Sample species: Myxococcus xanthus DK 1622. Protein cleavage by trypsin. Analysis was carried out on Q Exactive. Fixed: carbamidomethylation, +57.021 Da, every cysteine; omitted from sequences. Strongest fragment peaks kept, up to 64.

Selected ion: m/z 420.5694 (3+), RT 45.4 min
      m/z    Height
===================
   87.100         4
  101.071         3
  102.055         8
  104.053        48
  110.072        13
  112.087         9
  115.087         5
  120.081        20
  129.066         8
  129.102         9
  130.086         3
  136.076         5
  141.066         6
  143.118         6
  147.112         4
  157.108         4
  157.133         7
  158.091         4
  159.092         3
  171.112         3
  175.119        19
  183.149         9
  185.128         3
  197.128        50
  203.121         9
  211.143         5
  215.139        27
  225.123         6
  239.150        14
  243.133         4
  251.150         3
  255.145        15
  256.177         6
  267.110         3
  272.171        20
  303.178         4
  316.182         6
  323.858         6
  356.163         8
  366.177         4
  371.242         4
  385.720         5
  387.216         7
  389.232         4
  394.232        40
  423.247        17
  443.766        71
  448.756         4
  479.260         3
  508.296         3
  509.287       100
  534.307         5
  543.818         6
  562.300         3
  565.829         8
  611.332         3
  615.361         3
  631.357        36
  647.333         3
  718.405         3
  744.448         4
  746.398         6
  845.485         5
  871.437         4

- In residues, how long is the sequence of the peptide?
  A total of 10 residues.

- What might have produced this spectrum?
  ELMVRPYVPR
Posterior probability: 99%

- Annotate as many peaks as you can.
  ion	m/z
a1	102.055
M immonium	104.053
R-NH3 immonium	112.087
Y immonium	136.076
y1-H2O	157.108
y1-NH3	158.091
y1	175.119
VP internal	197.128
a2	215.139
b2-H2O	225.123
b2	243.133
y2-NH3	255.145
VR internal	256.177
y2	272.171
y5^2	316.182
b3-H2O	356.163
y3	371.242
y6-NH3^2	385.720
MVR internal	387.216
y6^2	394.232
y7^2	443.766
y8^2	509.287
y4	534.307
y9^2	565.829
b5-H2O	611.332
y5	631.357

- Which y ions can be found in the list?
  y1, y2, y3, y4, y5, y6, y7, y8 and y9.

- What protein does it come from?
  Alpha-2-macroglobulin (MXAN_2974, Q1D840), residues 1299 to 1308.

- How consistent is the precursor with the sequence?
  Calculation gives m/z 420.5691, hence an error of +0.6 ppm.

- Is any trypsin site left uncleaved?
  None.